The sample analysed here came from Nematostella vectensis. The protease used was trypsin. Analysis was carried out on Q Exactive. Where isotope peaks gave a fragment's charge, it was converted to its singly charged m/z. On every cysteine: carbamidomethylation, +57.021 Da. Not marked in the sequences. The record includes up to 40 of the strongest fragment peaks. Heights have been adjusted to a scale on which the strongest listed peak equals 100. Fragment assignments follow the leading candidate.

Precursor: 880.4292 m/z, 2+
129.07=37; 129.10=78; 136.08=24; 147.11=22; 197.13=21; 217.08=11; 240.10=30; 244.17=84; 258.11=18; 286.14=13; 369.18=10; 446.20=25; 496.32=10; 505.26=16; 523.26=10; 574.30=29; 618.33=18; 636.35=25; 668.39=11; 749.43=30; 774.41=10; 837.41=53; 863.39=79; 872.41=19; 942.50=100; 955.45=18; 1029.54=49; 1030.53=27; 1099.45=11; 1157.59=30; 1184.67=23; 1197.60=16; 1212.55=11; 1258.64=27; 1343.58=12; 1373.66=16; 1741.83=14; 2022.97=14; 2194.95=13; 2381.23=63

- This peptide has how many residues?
  Its length is 18 residues.

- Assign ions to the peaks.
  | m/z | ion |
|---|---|
| 129.10 | y1-H2O |
| 147.11 | y1 |
| 244.17 | y2 |
| 369.18 | b4-H2O |
| 574.30 | y5 |
| 774.41 | y7 |
| 942.50 | y9 |
| 1029.54 | y10 |
| 1157.59 | y12 |
| 1258.64 | y13 |
| 1373.66 | y14 |

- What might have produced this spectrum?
  IGSEDTGASPASIACVPK - 0.99